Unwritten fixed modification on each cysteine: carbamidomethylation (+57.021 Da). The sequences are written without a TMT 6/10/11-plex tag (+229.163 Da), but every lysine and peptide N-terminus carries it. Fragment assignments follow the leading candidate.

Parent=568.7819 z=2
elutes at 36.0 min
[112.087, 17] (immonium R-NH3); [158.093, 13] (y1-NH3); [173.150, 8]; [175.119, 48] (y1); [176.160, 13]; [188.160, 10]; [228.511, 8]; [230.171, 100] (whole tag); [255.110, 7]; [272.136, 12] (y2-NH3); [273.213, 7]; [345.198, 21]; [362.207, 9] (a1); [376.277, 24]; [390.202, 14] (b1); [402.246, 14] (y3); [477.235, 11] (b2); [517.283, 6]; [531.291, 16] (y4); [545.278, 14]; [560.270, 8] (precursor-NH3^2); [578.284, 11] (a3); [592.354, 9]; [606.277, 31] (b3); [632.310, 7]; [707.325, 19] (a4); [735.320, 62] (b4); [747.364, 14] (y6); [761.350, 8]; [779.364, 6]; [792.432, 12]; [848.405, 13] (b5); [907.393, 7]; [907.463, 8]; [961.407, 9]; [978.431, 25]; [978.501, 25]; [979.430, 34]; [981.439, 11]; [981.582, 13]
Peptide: CSEELNR, probability 0.99
Modified residues: only the fixed ones; Molecular formula: C42[13C]4H78N13[15N]O17S; Matched intensity: 58%; Cleavages seen: 6 of 6; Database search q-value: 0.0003

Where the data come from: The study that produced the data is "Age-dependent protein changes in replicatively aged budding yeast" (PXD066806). Source organism: Saccharomyces cerevisiae. Sample details: strain: BY4743 (diploid); material: isolated nuclei. The digesting enzyme was trypsin. Recorded on Q Exactive.